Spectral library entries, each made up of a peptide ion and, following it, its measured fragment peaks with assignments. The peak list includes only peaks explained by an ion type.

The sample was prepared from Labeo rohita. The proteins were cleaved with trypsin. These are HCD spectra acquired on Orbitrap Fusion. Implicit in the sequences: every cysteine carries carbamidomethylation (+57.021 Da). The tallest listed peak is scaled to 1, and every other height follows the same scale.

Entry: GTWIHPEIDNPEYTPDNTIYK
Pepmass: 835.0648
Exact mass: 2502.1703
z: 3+
1389.623 Th, 0.14 b(12)
1225.575 Th, 0.11 y(10)-H2O
1163.538 Th, 0.74 b(10)
1146.524 Th, 0.16 b(10)-NH3
1145.527 Th, 0.10 b(10)-H2O
1114.529 Th, 0.53 y(9)
1097.493 Th, 0.07 b(19)²⁺
1096.509 Th, 0.10 y(9)-H2O
1049.497 Th, 0.17 b(9)
951.470 Th, 0.48 y(8)
934.459 Th, 0.11 y(8)-NH3
850.423 Th, 1.00 y(7)
768.347 Th, 0.11 b(13)-NH3²⁺
753.369 Th, 0.10 y(6)
671.321 Th, 0.15 y(11)²⁺+i
670.816 Th, 0.14 y(11)²⁺
662.317 Th, 0.11 y(11)-H2O²⁺+i
661.812 Th, 0.07 y(11)-H2O²⁺
638.341 Th, 0.12 y(5)
595.292 Th, 0.23 b(5)
582.279 Th, 0.08 b(10)²⁺
567.296 Th, 0.07 a(5)
541.258 Th, 0.10 int. PDNTI
428.172 Th, 0.14 int. TPDN
425.719 Th, 0.19 y(7)²⁺
327.137 Th, 0.10 b(3)-H2O
310.174 Th, 0.16 y(2)
229.116 Th, 0.27 int. ID
227.101 Th, 0.50 int. PE
201.122 Th, 0.28 int. ID-CO
199.107 Th, 0.24 int. TP
159.091 Th, 0.17 W immonium
147.112 Th, 0.15 y(1)
136.074 Th, 0.50 Y immonium
129.101 Th, 0.29 y(1)-H2O
110.070 Th, 0.14 H immonium
END
Est. probability: 0.99